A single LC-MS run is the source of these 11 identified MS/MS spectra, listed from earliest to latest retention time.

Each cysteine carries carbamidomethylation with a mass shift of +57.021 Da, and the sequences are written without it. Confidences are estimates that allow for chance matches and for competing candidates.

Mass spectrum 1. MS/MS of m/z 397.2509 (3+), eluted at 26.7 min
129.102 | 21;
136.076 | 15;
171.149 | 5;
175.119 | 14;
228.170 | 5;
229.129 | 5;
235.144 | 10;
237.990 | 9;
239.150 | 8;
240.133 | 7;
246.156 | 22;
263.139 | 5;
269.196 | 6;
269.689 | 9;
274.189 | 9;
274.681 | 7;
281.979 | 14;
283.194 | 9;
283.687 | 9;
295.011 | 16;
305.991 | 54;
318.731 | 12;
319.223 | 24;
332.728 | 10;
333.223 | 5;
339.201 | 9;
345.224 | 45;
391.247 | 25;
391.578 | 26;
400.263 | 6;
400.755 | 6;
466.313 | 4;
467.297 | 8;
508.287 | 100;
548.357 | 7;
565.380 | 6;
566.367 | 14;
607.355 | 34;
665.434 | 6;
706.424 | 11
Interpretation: QKVKVVYVAR
Match probability: 0.99
Monoisotopic mass: 1188.7343 Da
Assignments:
129.102 | 21 [unassigned];
136.076 | 15 [immonium Y];
171.149 | 5 [unassigned];
175.119 | 14 [y1];
228.170 | 5 [internal KV];
229.129 | 5 [y2-NH3];
235.144 | 10 [internal VY-CO];
237.990 | 9 [unassigned];
239.150 | 8 [b2-H2O];
240.133 | 7 [b2-NH3];
246.156 | 22 [y2];
263.139 | 5 [internal VY];
269.196 | 6 [unassigned];
269.689 | 9 [unassigned];
274.189 | 9 [unassigned];
274.681 | 7 [unassigned];
281.979 | 14 [unassigned];
283.194 | 9 [b5-H2O 2+];
283.687 | 9 [b5-NH3 2+];
295.011 | 16 [unassigned];
305.991 | 54 [unassigned];
318.731 | 12 [unassigned];
319.223 | 24 [unassigned];
332.728 | 10 [b6-H2O 2+];
333.223 | 5 [b6-NH3 2+];
339.201 | 9 [b3-NH3];
345.224 | 45 [y3];
391.247 | 25 [parent-H2O 3+];
391.578 | 26 [parent-NH3 3+];
400.263 | 6 [unassigned];
400.755 | 6 [unassigned];
466.313 | 4 [b4-H2O];
467.297 | 8 [y8 2+];
508.287 | 100 [y4];
548.357 | 7 [unassigned];
565.380 | 6 [b5-H2O];
566.367 | 14 [b5-NH3];
607.355 | 34 [y5];
665.434 | 6 [b6-NH3];
706.424 | 11 [y6]

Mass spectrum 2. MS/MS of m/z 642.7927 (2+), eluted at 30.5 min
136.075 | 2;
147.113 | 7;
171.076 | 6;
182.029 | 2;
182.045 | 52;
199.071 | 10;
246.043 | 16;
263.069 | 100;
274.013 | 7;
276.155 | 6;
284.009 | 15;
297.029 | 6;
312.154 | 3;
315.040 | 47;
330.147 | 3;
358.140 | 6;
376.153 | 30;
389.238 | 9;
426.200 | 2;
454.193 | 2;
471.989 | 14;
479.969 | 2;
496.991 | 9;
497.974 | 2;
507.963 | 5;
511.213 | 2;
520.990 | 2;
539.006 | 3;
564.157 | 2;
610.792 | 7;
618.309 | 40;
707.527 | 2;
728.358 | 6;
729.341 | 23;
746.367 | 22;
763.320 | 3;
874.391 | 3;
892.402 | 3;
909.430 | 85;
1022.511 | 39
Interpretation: DM[+15.9949]IYQGGDLEK
Match probability: 0.99
Monoisotopic mass: 1283.5704 Da
Assignments:
136.075 | 2 [immonium Y];
147.113 | 7 [y1];
171.076 | 6 [unassigned];
182.029 | 2 [unassigned];
182.045 | 52 [unassigned];
199.071 | 10 [b2-CH4SO];
246.043 | 16 [unassigned];
263.069 | 100 [b2];
274.013 | 7 [unassigned];
276.155 | 6 [y2];
284.009 | 15 [unassigned];
297.029 | 6 [unassigned];
312.154 | 3 [b3-CH4SO];
315.040 | 47 [unassigned];
330.147 | 3 [unassigned];
358.140 | 6 [b3-H2O];
376.153 | 30 [b3];
389.238 | 9 [y3];
426.200 | 2 [unassigned];
454.193 | 2 [unassigned];
471.989 | 14 [unassigned];
479.969 | 2 [unassigned];
496.991 | 9 [unassigned];
497.974 | 2 [unassigned];
507.963 | 5 [unassigned];
511.213 | 2 [unassigned];
520.990 | 2 [unassigned];
539.006 | 3 [unassigned];
564.157 | 2 [unassigned];
610.792 | 7 [parent-CH4SO 2+];
618.309 | 40 [y6];
707.527 | 2 [unassigned];
728.358 | 6 [y7-H2O];
729.341 | 23 [y7-NH3];
746.367 | 22 [y7];
763.320 | 3 [unassigned];
874.391 | 3 [unassigned];
892.402 | 3 [y8-NH3];
909.430 | 85 [y8];
1022.511 | 39 [y9]

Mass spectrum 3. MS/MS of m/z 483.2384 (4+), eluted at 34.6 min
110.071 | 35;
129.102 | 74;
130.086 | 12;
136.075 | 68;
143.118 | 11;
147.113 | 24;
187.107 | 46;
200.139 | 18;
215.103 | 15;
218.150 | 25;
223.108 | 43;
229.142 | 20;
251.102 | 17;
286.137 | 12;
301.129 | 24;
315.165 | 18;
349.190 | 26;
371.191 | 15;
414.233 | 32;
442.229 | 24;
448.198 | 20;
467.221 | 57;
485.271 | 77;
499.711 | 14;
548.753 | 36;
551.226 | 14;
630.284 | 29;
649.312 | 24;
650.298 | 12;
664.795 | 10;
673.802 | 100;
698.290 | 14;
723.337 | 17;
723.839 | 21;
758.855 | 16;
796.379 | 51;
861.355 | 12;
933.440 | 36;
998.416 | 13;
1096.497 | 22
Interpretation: AKDVAVSYYHFYHMAK
Match probability: 0.99
Monoisotopic mass: 1928.9243 Da
Assignments:
110.071 | 35 [immonium H];
129.102 | 74 [y1-H2O];
130.086 | 12 [y1-NH3];
136.075 | 68 [immonium Y];
143.118 | 11 [unassigned];
147.113 | 24 [y1];
187.107 | 46 [internal VS];
200.139 | 18 [b2];
215.103 | 15 [internal DV];
218.150 | 25 [y2];
223.108 | 43 [internal SY-CO];
229.142 | 20 [unassigned];
251.102 | 17 [internal SY];
286.137 | 12 [internal DVA];
301.129 | 24 [internal YH];
315.165 | 18 [b3];
349.190 | 26 [y3];
371.191 | 15 [unassigned];
414.233 | 32 [b4];
442.229 | 24 [unassigned];
448.198 | 20 [internal YHF];
467.221 | 57 [y7 2+];
485.271 | 77 [b5];
499.711 | 14 [unassigned];
548.753 | 36 [y8 2+];
551.226 | 14 [internal SYYH];
630.284 | 29 [y9 2+];
649.312 | 24 [y5];
650.298 | 12 [unassigned];
664.795 | 10 [y10-H2O 2+];
673.802 | 100 [y10 2+];
698.290 | 14 [unassigned];
723.337 | 17 [y11 2+];
723.839 | 21 [y11 2+ M+1];
758.855 | 16 [y12 2+];
796.379 | 51 [y6];
861.355 | 12 [unassigned];
933.440 | 36 [y7];
998.416 | 13 [unassigned];
1096.497 | 22 [y8]

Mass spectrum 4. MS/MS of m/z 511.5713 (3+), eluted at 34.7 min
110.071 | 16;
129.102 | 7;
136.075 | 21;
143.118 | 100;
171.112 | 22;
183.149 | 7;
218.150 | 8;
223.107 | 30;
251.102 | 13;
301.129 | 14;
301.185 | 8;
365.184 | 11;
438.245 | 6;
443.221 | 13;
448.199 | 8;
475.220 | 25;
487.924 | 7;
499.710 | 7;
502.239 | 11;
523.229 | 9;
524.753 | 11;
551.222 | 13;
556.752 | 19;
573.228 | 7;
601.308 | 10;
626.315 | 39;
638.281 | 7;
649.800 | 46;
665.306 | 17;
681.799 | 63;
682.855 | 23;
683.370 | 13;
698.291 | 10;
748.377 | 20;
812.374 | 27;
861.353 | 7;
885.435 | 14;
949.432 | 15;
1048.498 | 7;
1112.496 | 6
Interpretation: AVSYYHFYHM[+15.9949]AK
Match probability: 0.99
Monoisotopic mass: 1531.6918 Da
Assignments:
110.071 | 16 [immonium H];
129.102 | 7 [y1-H2O];
136.075 | 21 [immonium Y];
143.118 | 100 [a2];
171.112 | 22 [b2];
183.149 | 7 [unassigned];
218.150 | 8 [y2];
223.107 | 30 [internal SY-CO];
251.102 | 13 [internal SY];
301.129 | 14 [internal YH];
301.185 | 8 [y3-CH4SO];
365.184 | 11 [y3];
438.245 | 6 [y4-CH4SO];
443.221 | 13 [y7-CH4SO 2+];
448.199 | 8 [internal YHF];
475.220 | 25 [y7 2+];
487.924 | 7 [unassigned];
499.710 | 7 [unassigned];
502.239 | 11 [y4];
523.229 | 9 [unassigned];
524.753 | 11 [y8-CH4SO 2+];
551.222 | 13 [internal SYYH];
556.752 | 19 [y8 2+];
573.228 | 7 [unassigned];
601.308 | 10 [y5-CH4SO];
626.315 | 39 [unassigned];
638.281 | 7 [y9 2+];
649.800 | 46 [y10-CH4SO 2+];
665.306 | 17 [y5];
681.799 | 63 [y10 2+];
682.855 | 23 [unassigned];
683.370 | 13 [unassigned];
698.291 | 10 [unassigned];
748.377 | 20 [y6-CH4SO];
812.374 | 27 [y6];
861.353 | 7 [unassigned];
885.435 | 14 [y7-CH4SO];
949.432 | 15 [y7];
1048.498 | 7 [y8-CH4SO];
1112.496 | 6 [y8]

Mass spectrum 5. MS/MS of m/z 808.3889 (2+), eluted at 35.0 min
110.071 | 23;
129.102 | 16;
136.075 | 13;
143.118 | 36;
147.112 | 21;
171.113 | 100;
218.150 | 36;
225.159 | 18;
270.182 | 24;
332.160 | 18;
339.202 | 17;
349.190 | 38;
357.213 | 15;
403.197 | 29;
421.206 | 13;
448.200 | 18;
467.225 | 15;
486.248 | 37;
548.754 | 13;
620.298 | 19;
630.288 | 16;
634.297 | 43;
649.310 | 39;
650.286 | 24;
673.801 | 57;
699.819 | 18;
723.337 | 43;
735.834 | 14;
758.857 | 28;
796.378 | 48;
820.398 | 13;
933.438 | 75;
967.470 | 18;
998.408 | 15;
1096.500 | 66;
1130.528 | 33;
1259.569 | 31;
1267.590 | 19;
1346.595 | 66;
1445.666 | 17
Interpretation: VAVSYYHFYHMAK
Match probability: 0.99
Monoisotopic mass: 1614.7653 Da
Assignments:
110.071 | 23 [immonium H];
129.102 | 16 [y1-H2O];
136.075 | 13 [immonium Y];
143.118 | 36 [a2];
147.112 | 21 [y1];
171.113 | 100 [b2];
218.150 | 36 [y2];
225.159 | 18 [unassigned];
270.182 | 24 [b3];
332.160 | 18 [y3-NH3];
339.202 | 17 [b4-H2O];
349.190 | 38 [y3];
357.213 | 15 [b4];
403.197 | 29 [unassigned];
421.206 | 13 [internal AVSY];
448.200 | 18 [internal YHF];
467.225 | 15 [y7 2+];
486.248 | 37 [y4];
548.754 | 13 [y8 2+];
620.298 | 19 [unassigned];
630.288 | 16 [y9 2+];
634.297 | 43 [b10 2+];
649.310 | 39 [y5];
650.286 | 24 [unassigned];
673.801 | 57 [y10 2+];
699.819 | 18 [b11 2+];
723.337 | 43 [y11 2+];
735.834 | 14 [unassigned];
758.857 | 28 [y12 2+];
796.378 | 48 [y6];
820.398 | 13 [b7];
933.438 | 75 [y7];
967.470 | 18 [b8];
998.408 | 15 [unassigned];
1096.500 | 66 [y8];
1130.528 | 33 [b9];
1259.569 | 31 [y9];
1267.590 | 19 [b10];
1346.595 | 66 [y10];
1445.666 | 17 [y11]

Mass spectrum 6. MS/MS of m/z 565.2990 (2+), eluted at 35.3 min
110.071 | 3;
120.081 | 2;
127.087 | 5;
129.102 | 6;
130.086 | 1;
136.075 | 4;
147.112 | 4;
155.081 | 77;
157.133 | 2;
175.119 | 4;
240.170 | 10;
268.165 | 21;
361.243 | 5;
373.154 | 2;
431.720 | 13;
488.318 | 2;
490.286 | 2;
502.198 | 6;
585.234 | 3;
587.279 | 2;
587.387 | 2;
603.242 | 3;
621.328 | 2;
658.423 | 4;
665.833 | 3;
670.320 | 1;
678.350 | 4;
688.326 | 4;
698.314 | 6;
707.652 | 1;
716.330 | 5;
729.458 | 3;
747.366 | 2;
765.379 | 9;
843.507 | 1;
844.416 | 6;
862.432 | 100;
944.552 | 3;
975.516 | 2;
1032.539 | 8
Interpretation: PGIPSGMETLK
Match probability: 0.99
Monoisotopic mass: 1128.5849 Da
Assignments:
110.071 | 3 [unassigned];
120.081 | 2 [unassigned];
127.087 | 5 [a2];
129.102 | 6 [y1-H2O];
130.086 | 1 [y1-NH3];
136.075 | 4 [unassigned];
147.112 | 4 [y1];
155.081 | 77 [b2];
157.133 | 2 [unassigned];
175.119 | 4 [unassigned];
240.170 | 10 [a3];
268.165 | 21 [b3];
361.243 | 5 [y3];
373.154 | 2 [internal PSGM];
431.720 | 13 [y8 2+];
488.318 | 2 [unassigned];
490.286 | 2 [y4];
502.198 | 6 [internal PSGME];
585.234 | 3 [unassigned];
587.279 | 2 [unassigned];
587.387 | 2 [unassigned];
603.242 | 3 [internal PSGMET];
621.328 | 2 [y5];
658.423 | 4 [unassigned];
665.833 | 3 [unassigned];
670.320 | 1 [unassigned];
678.350 | 4 [y6];
688.326 | 4 [unassigned];
698.314 | 6 [unassigned];
707.652 | 1 [unassigned];
716.330 | 5 [unassigned];
729.458 | 3 [unassigned];
747.366 | 2 [y7-H2O];
765.379 | 9 [y7];
843.507 | 1 [unassigned];
844.416 | 6 [y8-H2O];
862.432 | 100 [y8];
944.552 | 3 [unassigned];
975.516 | 2 [y9];
1032.539 | 8 [y10]

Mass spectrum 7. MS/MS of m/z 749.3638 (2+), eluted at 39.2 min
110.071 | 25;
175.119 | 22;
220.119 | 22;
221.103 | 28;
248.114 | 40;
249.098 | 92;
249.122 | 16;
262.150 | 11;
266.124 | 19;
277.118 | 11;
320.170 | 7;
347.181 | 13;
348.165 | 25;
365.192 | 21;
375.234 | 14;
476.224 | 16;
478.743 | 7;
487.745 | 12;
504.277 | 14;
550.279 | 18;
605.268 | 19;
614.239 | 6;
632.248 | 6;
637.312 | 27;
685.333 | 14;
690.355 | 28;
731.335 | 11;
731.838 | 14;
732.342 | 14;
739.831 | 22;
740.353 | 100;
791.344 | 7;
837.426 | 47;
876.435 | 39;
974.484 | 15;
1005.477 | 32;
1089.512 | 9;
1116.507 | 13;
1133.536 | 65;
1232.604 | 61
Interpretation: QHVQEWWELSR
Match probability: 0.99
Monoisotopic mass: 1496.7161 Da
Assignments:
110.071 | 25 [immonium H];
175.119 | 22 [y1];
220.119 | 22 [unassigned];
221.103 | 28 [unassigned];
248.114 | 40 [b2-H2O];
249.098 | 92 [b2-NH3];
249.122 | 16 [unassigned];
262.150 | 11 [y2];
266.124 | 19 [b2];
277.118 | 11 [unassigned];
320.170 | 7 [unassigned];
347.181 | 13 [b3-H2O];
348.165 | 25 [b3-NH3];
365.192 | 21 [b3];
375.234 | 14 [y3];
476.224 | 16 [b4-NH3];
478.743 | 7 [unassigned];
487.745 | 12 [unassigned];
504.277 | 14 [y4];
550.279 | 18 [unassigned];
605.268 | 19 [b5-NH3];
614.239 | 6 [unassigned];
632.248 | 6 [unassigned];
637.312 | 27 [unassigned];
685.333 | 14 [y10 2+];
690.355 | 28 [y5];
731.335 | 11 [unassigned];
731.838 | 14 [unassigned];
732.342 | 14 [unassigned];
739.831 | 22 [unassigned];
740.353 | 100 [parent-H2O 2+];
791.344 | 7 [b6-NH3];
837.426 | 47 [unassigned];
876.435 | 39 [y6];
974.484 | 15 [unassigned];
1005.477 | 32 [y7];
1089.512 | 9 [unassigned];
1116.507 | 13 [y8-NH3];
1133.536 | 65 [y8];
1232.604 | 61 [y9]
Probable co-eluting peptide: EFMDHSISPFMR [z=2] - b2 277.118, y4 550.279, y5 637.312, y7 837.426, y8 974.484, y9 1089.512

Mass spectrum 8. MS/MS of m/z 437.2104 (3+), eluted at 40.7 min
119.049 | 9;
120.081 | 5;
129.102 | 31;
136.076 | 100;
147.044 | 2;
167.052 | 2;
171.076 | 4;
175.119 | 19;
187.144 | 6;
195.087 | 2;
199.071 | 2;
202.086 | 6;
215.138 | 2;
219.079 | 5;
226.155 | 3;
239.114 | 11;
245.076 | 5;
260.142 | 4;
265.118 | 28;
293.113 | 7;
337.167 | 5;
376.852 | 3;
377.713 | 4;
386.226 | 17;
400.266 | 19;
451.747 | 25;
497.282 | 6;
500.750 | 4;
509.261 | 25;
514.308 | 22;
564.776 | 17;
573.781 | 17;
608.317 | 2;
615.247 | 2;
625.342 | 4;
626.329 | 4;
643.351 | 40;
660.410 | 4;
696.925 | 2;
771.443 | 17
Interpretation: YEDMKENPKR
Match probability: 0.99
Monoisotopic mass: 1308.6132 Da
Assignments:
119.049 | 9 [unassigned];
120.081 | 5 [unassigned];
129.102 | 31 [unassigned];
136.076 | 100 [immonium Y];
147.044 | 2 [unassigned];
167.052 | 2 [unassigned];
171.076 | 4 [unassigned];
175.119 | 19 [y1];
187.144 | 6 [unassigned];
195.087 | 2 [unassigned];
199.071 | 2 [unassigned];
202.086 | 6 [unassigned];
215.138 | 2 [unassigned];
219.079 | 5 [unassigned];
226.155 | 3 [internal PK];
239.114 | 11 [unassigned];
245.076 | 5 [internal ED];
260.142 | 4 [internal MK];
265.118 | 28 [a2];
293.113 | 7 [b2];
337.167 | 5 [unassigned];
376.852 | 3 [unassigned];
377.713 | 4 [y6-NH3 2+];
386.226 | 17 [y6 2+];
400.266 | 19 [y3];
451.747 | 25 [y7 2+];
497.282 | 6 [y4-NH3];
500.750 | 4 [y8-NH3 2+];
509.261 | 25 [y8 2+];
514.308 | 22 [y4];
564.776 | 17 [y9-H2O 2+];
573.781 | 17 [y9 2+];
608.317 | 2 [unassigned];
615.247 | 2 [unassigned];
625.342 | 4 [y5-H2O];
626.329 | 4 [y5-NH3];
643.351 | 40 [y5];
660.410 | 4 [unassigned];
696.925 | 2 [unassigned];
771.443 | 17 [y6]

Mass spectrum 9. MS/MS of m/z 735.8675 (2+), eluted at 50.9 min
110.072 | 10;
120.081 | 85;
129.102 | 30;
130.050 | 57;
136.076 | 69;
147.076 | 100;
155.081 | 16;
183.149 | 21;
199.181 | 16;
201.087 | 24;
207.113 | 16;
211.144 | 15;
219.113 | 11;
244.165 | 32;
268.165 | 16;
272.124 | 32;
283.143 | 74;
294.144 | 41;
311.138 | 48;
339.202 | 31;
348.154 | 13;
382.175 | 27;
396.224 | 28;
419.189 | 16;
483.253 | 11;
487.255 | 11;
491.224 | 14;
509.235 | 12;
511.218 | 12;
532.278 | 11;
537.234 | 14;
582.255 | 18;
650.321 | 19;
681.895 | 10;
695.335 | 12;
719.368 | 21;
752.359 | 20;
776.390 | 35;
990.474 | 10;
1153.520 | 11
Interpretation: YFAEALGPLQSFQ
Match probability: 0.99
Monoisotopic mass: 1469.7191 Da
Assignments:
110.072 | 10 [unassigned];
120.081 | 85 [immonium F];
129.102 | 30 [unassigned];
130.050 | 57 [y1-NH3];
136.076 | 69 [immonium Y];
147.076 | 100 [y1];
155.081 | 16 [internal GP];
183.149 | 21 [internal PL-CO];
199.181 | 16 [unassigned];
201.087 | 24 [internal AE];
207.113 | 16 [unassigned];
211.144 | 15 [internal PL];
219.113 | 11 [internal FA];
244.165 | 32 [unassigned];
268.165 | 16 [internal LGP];
272.124 | 32 [internal AEA];
283.143 | 74 [a2];
294.144 | 41 [y2];
311.138 | 48 [b2];
339.202 | 31 [internal PLQ];
348.154 | 13 [internal FAE];
382.175 | 27 [b3];
396.224 | 28 [internal GPLQ];
419.189 | 16 [internal FAEA];
483.253 | 11 [unassigned];
487.255 | 11 [unassigned];
491.224 | 14 [y4-H2O];
509.235 | 12 [y4];
511.218 | 12 [b4];
532.278 | 11 [unassigned];
537.234 | 14 [unassigned];
582.255 | 18 [b5];
650.321 | 19 [unassigned];
681.895 | 10 [unassigned];
695.335 | 12 [b6];
719.368 | 21 [y6];
752.359 | 20 [b7];
776.390 | 35 [y7];
990.474 | 10 [unassigned];
1153.520 | 11 [unassigned]

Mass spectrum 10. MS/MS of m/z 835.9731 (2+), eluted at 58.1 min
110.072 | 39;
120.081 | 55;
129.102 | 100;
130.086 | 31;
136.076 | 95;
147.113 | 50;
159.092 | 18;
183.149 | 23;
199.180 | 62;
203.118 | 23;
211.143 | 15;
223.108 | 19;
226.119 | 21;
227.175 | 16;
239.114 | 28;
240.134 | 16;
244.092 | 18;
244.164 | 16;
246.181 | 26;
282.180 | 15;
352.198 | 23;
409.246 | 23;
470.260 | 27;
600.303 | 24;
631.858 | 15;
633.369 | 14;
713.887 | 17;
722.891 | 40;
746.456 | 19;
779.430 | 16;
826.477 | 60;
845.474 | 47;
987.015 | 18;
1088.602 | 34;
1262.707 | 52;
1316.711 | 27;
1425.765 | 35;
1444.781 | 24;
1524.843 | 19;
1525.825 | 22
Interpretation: LIQDISRPPLEYVK
Match probability: 0.99
Monoisotopic mass: 1669.9403 Da; Source protein: Sulfotransferase 1A2 (SULT1A2, P50226); Species: Homo sapiens
Assignments:
110.072 | 39 [unassigned];
120.081 | 55 [unassigned];
129.102 | 100 [y1-H2O];
130.086 | 31 [y1-NH3];
136.076 | 95 [immonium Y];
147.113 | 50 [y1];
159.092 | 18 [unassigned];
183.149 | 23 [internal PL-CO];
199.180 | 62 [a2];
203.118 | 23 [unassigned];
211.143 | 15 [internal PL];
223.108 | 19 [unassigned];
226.119 | 21 [unassigned];
227.175 | 16 [b2];
239.114 | 28 [unassigned];
240.134 | 16 [unassigned];
244.092 | 18 [internal QD];
244.164 | 16 [unassigned];
246.181 | 26 [y2];
282.180 | 15 [unassigned];
352.198 | 23 [unassigned];
409.246 | 23 [y3];
470.260 | 27 [b4];
600.303 | 24 [internal PPLEY];
631.858 | 15 [b11 2+];
633.369 | 14 [unassigned];
713.887 | 17 [y12-H2O 2+];
722.891 | 40 [y12 2+];
746.456 | 19 [unassigned];
779.430 | 16 [y13 2+];
826.477 | 60 [b7];
845.474 | 47 [y7];
987.015 | 18 [unassigned];
1088.602 | 34 [y9];
1262.707 | 52 [b11];
1316.711 | 27 [y11];
1425.765 | 35 [b12];
1444.781 | 24 [y12];
1524.843 | 19 [b13];
1525.825 | 22 [unassigned]

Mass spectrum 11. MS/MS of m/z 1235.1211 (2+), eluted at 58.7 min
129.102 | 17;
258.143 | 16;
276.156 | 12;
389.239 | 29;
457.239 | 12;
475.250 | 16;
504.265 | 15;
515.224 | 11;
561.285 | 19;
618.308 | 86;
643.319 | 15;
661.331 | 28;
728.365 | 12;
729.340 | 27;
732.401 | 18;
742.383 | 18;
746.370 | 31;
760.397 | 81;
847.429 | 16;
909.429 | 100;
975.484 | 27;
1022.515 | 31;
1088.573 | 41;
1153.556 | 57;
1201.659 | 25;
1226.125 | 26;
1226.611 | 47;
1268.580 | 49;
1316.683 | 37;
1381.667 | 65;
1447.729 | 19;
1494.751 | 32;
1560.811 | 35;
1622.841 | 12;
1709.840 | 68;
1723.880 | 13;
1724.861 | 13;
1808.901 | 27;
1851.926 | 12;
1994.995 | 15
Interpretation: KSGTTWVSQILDMIYQGGDLEK
Match probability: 0.99
Monoisotopic mass: 2468.2257 Da
Assignments:
129.102 | 17 [y1-H2O];
258.143 | 16 [y2-H2O];
276.156 | 12 [y2];
389.239 | 29 [y3];
457.239 | 12 [b5-H2O];
475.250 | 16 [b5];
504.265 | 15 [y4];
515.224 | 11 [unassigned];
561.285 | 19 [y5];
618.308 | 86 [y6];
643.319 | 15 [b6-H2O];
661.331 | 28 [b6];
728.365 | 12 [y7-H2O];
729.340 | 27 [y7-NH3];
732.401 | 18 [a7];
742.383 | 18 [b7-H2O];
746.370 | 31 [y7];
760.397 | 81 [b7];
847.429 | 16 [b8];
909.429 | 100 [y8];
975.484 | 27 [b9];
1022.515 | 31 [y9];
1088.573 | 41 [b10];
1153.556 | 57 [y10];
1201.659 | 25 [b11];
1226.125 | 26 [parent-H2O 2+];
1226.611 | 47 [parent-NH3 2+];
1268.580 | 49 [y11];
1316.683 | 37 [b12];
1381.667 | 65 [y12];
1447.729 | 19 [b13];
1494.751 | 32 [y13];
1560.811 | 35 [b14];
1622.841 | 12 [unassigned];
1709.840 | 68 [y15];
1723.880 | 13 [b15];
1724.861 | 13 [unassigned];
1808.901 | 27 [y16];
1851.926 | 12 [b16];
1994.995 | 15 [y17]

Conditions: Sample from Homo sapiens. Precursor fragmentation: HCD.